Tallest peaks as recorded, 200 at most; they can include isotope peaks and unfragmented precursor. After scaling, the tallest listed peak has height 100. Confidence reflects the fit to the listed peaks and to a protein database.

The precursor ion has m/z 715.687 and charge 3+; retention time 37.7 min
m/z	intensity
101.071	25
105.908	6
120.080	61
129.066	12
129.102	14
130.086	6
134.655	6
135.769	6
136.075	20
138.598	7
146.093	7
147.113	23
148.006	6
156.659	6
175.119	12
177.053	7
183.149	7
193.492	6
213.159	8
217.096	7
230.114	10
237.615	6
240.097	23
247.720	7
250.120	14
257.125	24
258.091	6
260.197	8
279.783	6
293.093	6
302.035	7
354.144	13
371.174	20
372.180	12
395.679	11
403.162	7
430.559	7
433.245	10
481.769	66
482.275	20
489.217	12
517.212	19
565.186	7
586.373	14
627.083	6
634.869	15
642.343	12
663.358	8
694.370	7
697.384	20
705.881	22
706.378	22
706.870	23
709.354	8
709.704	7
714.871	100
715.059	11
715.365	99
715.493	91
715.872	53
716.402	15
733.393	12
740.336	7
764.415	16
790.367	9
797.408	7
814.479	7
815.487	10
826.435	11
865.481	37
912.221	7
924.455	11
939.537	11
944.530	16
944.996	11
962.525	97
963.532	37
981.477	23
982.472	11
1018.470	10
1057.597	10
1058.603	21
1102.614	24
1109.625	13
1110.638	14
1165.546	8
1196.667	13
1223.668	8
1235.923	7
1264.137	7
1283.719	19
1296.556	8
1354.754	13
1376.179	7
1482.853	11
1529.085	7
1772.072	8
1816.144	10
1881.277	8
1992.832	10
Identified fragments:
147.11 y1+
260.20 y2+
865.48 y7+
433.25 y7++
962.53 y8+
481.77 y8++
1109.63 y9+
642.34 y11++
257.13 b2+
371.17 b3+
129.10 y1-H2O+
130.09 y1-NH3+
944.53 y8-H2O+
797.41 y14-NH3++
240.10 b2-NH3+
354.14 b3-NH3+
517.21 b4-NH3+
101.07 a1+
709.35 precursor-H2O+++
372.18 internal EEL
120.08 immonium F
136.08 immonium Y
482.28 y8++ 13C
963.53 y8+ 13C
Proposed peptides:
1) QQNYQQASSFPPHEELLK picked at isotope +1 (confidence 0.90)
PTMs: none
Explained intensity: 35%
Backbone bonds with an ion: 8 of 17
Protein: Kinectin (KTN1, Q86UP2)
Protein positions: 982-999
Order not shown by the fragments: Y4-A7, P12-L16

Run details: Sample from Homo sapiens. Digestion enzyme: trypsin. Peptide fragmentation: HCD.